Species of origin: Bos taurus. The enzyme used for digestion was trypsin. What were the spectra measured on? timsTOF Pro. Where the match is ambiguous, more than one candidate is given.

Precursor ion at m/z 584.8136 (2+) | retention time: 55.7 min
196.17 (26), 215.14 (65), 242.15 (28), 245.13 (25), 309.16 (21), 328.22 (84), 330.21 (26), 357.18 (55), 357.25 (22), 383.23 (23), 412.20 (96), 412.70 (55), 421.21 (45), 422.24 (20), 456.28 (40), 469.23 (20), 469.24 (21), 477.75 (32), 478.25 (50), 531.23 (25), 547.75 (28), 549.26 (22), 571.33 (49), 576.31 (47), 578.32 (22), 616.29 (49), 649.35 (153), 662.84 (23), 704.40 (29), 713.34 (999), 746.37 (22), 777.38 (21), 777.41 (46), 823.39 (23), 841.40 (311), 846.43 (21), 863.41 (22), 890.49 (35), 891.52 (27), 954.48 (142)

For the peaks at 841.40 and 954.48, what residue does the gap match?
Measured gap 113.08 versus residue mass 113.08: a match to leucine or isoleucine (L/I).

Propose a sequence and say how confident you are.
TLIQPFM[+15.9949]FR
Assignment confidence: near certain, 99%
Close rivals: nothing close

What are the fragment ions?
328.22: b3 | 357.18: y5++ | 412.70: y6-NH3++ | 421.21: y6++ | 456.28: b4 | 469.23: y3 | 477.75: y7++ | 616.29: y4 | 649.35: y5-CH4SO | 713.34: y5 | 777.41: y6-CH4SO | 841.40: y6 | 890.49: y7-CH4SO | 954.48: y7

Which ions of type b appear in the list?
b3 and b4.

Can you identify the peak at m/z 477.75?
m/z 477.75 is labelled y7++, which refers to the last 7 residues (IQPFMFR), charge 2+.

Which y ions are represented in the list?
y3, y4, y5, y6 and y7.

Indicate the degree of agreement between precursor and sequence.
Calc. m/z 584.8128, error +1.4 ppm.